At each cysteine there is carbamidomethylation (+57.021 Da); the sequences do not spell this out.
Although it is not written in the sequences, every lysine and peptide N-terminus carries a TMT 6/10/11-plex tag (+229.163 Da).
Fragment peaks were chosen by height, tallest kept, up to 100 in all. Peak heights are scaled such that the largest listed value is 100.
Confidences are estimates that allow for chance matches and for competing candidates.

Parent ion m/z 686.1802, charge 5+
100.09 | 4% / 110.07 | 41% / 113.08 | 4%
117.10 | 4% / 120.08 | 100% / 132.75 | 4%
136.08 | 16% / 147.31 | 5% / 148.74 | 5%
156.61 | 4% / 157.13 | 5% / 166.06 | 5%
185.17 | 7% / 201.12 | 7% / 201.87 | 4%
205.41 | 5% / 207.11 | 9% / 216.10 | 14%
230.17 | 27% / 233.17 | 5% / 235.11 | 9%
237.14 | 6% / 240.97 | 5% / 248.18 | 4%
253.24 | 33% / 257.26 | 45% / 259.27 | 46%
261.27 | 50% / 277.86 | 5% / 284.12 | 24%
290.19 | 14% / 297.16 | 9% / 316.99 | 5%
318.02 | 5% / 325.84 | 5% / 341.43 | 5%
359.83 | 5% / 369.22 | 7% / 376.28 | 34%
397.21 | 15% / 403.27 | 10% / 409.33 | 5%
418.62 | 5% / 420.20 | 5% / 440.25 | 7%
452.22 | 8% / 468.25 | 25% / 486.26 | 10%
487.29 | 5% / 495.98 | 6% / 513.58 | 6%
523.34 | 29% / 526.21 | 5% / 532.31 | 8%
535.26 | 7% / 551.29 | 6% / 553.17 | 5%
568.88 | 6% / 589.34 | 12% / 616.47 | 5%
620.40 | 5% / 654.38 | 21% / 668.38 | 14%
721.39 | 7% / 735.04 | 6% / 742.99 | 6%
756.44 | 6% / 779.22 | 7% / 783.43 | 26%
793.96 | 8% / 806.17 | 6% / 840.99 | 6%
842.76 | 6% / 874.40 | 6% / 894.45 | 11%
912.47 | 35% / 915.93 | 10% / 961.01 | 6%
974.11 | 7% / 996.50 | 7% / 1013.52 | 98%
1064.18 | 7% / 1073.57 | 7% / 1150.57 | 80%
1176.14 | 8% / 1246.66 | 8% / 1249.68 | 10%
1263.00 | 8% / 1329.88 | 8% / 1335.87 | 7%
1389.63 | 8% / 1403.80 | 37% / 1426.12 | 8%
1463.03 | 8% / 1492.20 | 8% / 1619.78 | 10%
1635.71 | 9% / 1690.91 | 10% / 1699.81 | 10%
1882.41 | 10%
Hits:
* RKPVEGYDISFLVTNVHTEEMFK | fairly confident, 90%
PTMs: only the fixed ones | Monoisotopic mass: 3425.8626 Da | Share of listed intensity explained: 46% | Cleavages seen: 8 of 22 | Measured neutral mass: 3425.865 Da | Residues the ladder does not order: R1-D8, I9-V16
Peak assignments: 110.07 is imm H, 120.08 is imm F, 136.08 is imm Y, 201.12 is internal IS, 207.11 is internal SF-CO, 216.10 is internal TN, 230.17 is whole tag, 235.11 is internal SF, 237.14 is internal VH, 376.28 is y1, 452.22 is internal TNVH, 523.34 is y2, 654.38 is y3, 783.43 is y4, 793.96 is b10-NH3++, 894.45 is y5-H2O, 912.47 is y5, 996.50 is y6-NH3, 1013.52 is y6, 1150.57 is y7, 1403.80 is b8

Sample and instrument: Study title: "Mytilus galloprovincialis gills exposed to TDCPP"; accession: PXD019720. The sample analysed here came from Mytilus galloprovincialis. Proteolytic enzyme: trypsin. Measured on LTQ Orbitrap Elite.